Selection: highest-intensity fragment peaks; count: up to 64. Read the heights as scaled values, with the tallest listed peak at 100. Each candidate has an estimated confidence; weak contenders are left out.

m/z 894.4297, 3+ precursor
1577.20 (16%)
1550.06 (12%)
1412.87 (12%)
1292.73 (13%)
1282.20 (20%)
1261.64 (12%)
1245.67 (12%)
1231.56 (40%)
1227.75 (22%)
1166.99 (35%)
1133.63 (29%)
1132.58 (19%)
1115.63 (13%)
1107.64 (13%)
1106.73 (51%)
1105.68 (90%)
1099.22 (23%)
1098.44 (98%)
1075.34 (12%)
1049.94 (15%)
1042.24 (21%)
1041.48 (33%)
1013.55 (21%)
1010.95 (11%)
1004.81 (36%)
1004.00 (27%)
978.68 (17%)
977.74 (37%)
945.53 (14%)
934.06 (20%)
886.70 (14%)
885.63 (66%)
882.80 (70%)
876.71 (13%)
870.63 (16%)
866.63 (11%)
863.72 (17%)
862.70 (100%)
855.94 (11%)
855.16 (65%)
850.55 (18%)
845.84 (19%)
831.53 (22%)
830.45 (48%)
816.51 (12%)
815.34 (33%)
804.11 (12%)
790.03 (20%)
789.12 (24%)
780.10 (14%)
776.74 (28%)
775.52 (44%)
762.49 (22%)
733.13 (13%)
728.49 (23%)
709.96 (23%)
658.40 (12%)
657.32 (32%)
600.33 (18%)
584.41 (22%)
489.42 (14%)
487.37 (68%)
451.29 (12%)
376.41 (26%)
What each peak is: b18(2+) or y20(2+) 1098.44; b7 1105.68; y4 or b2 487.37; b7 M+1 1106.73; b5 830.45; b11(2+) 775.52; b20(2+) 1231.56; b15(2+) or b6 977.74; b19(2+) 1166.99; b17(2+) 1041.48; y8 815.34; y6 657.32; y15(2+) 789.12; y7 728.49; b5 M+1 831.53; b14(2+) 934.06; y11 1132.58; y5 600.33; y15-H2O(2+) 780.10; y12 1245.67; b12(2+) 804.11; y8 M+1 816.51; y6 M+1 658.40; b11 1550.06; y10 1075.34
Peptide matches:
1) [TMT6plex]-C[Carbamidomethyl]PETLFQPSFIGMESAGIHETT (99%)
Modifications: a TMT 6/10/11-plex tag on the N-terminus and carbamidomethylation on C1
Theoretical neutral mass: 2680.2716 Da
Error: -1.6 ppm
Cleavages seen: 11 of 21
Measured neutral mass: 2680.267 Da
Termini: one end was not made by the enzyme
Residues whose order the peaks leave open: C1-L5, F6-Q7, P8-F10, M13-E14, I18-H19

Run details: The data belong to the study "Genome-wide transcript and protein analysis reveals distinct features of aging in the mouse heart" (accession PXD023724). The sample originates from Mus musculus. Whole hearts lysed in SDS buffer, reduced/alkylated, methanol/chloroform precipitated, Lys-C/trypsin digested, TMT 10-plex labelled, basic reversed-phase fractionated into 24 fractions, LC-MS/MS on Orbitrap Fusion. Recorded for this sample: strain: Diversity Outbred; material: heart; mixed in run: 10 mice of ages 6, 12 and 18 months, both sexes. Proteins were digested with trypsin. The peptide ions were fragmented by CID; the mass spectrometer was Orbitrap Fusion. Low-resolution MS/MS; allow 0.5 m/z on fragment masses.